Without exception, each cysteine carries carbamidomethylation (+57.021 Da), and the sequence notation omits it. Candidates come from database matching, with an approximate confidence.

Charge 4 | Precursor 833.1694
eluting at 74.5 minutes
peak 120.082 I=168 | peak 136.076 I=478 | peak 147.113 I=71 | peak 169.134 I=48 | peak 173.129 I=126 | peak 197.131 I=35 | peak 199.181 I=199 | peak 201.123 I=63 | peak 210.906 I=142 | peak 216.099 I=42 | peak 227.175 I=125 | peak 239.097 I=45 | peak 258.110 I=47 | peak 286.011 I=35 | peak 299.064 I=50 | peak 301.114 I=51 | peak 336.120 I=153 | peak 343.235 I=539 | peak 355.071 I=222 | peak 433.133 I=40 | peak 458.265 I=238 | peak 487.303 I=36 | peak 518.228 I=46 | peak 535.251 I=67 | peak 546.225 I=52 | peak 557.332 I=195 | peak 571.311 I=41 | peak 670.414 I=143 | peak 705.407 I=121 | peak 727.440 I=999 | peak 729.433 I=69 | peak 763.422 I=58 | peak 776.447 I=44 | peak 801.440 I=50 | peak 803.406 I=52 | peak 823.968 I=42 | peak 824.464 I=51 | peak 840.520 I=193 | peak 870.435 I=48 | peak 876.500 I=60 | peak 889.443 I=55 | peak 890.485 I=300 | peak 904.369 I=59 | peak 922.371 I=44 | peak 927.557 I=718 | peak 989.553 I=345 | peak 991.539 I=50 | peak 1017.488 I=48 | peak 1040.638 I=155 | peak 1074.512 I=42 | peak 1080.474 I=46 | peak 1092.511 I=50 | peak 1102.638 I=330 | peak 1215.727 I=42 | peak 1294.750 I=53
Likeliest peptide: ILENTSETFGYNTANGEYGDLISLGIVDPVK (confidence 90%)
Modified residues: none
Calculated mass: 3328.6351 Da
Mass error: +4.0 ppm
Cleavages seen: 12 of 30
From protein: Chaperonin GroEL (groEL, P0CB35)
Position in protein: 468-498
Protein's organism: Brucella abortus
Observed mass: 3328.648 Da
Annotation:
727.440 y7
927.557 y9
343.235 y3
136.076 imm(Y)
458.265 y4
199.181 a2
557.332 y5
840.520 y8
120.082 imm(F)
1040.638 y10
336.120 internal-YGD
670.414 y6
173.129 internal-IS-CO
227.175 b2
147.113 y1
201.123 internal-IS
301.114 internal-NGE
1092.511 b10
870.435 b8-H2O
169.134 internal-PV-CO
1017.488 b9-H2O
1074.512 b10-H2O
216.099 internal-NT
571.311 b5
197.131 internal-PV

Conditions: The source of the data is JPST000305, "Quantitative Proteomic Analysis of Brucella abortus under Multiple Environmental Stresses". Sample: Brucella abortus. Sample conditions: strain: 104-M; material: cells. The digestion used trypsin. Data were collected on Q Exactive.